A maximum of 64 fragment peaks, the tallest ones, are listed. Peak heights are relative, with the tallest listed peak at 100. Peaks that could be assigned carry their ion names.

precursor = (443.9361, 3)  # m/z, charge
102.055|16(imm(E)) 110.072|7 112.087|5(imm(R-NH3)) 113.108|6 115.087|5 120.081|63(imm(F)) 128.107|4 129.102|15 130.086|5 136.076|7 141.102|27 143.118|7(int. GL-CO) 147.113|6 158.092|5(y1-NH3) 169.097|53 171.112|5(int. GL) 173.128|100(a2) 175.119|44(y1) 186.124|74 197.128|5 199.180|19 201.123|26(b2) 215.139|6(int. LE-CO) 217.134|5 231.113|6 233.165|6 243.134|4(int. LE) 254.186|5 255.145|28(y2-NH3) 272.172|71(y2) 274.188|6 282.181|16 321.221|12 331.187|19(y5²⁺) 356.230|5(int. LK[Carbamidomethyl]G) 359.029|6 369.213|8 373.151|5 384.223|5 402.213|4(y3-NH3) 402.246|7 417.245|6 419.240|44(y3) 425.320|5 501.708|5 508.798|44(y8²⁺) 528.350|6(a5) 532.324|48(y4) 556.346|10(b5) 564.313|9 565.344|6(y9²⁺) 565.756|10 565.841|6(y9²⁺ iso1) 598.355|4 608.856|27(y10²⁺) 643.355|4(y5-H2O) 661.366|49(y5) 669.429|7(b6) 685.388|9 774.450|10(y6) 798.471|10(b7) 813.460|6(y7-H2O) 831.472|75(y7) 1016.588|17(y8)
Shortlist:
#1 ISLK[Carbamidomethyl]GLELFPR	fairly confident
Formula: C62H104N16O16
Calculated mass: 1328.7816 Da
Matched intensity: 68%
Cleavages seen: 10 of 10
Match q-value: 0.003
Residues whose order the peaks leave open: none

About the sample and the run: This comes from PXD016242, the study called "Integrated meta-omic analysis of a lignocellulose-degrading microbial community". Sample details: organism: SEM1b microbial consortium (Ruminiclostridium thermocellum, Coprothermobacter proteolyticus, Methanothermobacter thermautotrophicus and others); material: cells from culture; medium: spruce cellulose medium; time: 23 h. Proteolysis: trypsin. MS/MS on Q Exactive, fragmentation by HCD.